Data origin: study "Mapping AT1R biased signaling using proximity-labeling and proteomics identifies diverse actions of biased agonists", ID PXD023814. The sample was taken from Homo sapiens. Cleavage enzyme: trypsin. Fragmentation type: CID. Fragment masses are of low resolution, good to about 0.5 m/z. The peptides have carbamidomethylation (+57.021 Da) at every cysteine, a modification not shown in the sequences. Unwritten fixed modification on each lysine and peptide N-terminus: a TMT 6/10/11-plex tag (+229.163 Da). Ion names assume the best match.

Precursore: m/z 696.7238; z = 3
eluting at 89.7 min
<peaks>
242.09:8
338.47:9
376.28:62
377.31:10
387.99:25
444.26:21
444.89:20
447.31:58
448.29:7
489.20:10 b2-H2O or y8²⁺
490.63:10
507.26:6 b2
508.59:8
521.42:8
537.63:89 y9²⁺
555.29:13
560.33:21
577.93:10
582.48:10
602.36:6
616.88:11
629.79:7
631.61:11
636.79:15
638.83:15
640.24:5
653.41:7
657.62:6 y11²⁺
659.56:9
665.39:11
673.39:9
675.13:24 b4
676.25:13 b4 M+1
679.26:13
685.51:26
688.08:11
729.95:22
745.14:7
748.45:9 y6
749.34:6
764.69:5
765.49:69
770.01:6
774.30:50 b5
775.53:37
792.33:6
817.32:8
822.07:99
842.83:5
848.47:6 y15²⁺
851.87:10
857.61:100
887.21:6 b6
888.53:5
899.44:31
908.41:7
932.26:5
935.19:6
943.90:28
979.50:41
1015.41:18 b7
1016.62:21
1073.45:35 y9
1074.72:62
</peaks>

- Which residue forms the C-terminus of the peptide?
  Arginine, R.

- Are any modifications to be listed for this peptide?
  The answer is no.

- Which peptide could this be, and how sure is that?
  1) YNPAVIQPPMIAEFIR [fairly high, 95%]

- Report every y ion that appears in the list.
  y6, y9, y11 and y15.

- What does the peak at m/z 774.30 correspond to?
  m/z 774.30 is due to b5, that is, the first 5 residues (YNPAV), charge 1+.

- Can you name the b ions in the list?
  b2, b4, b5, b6 and b7.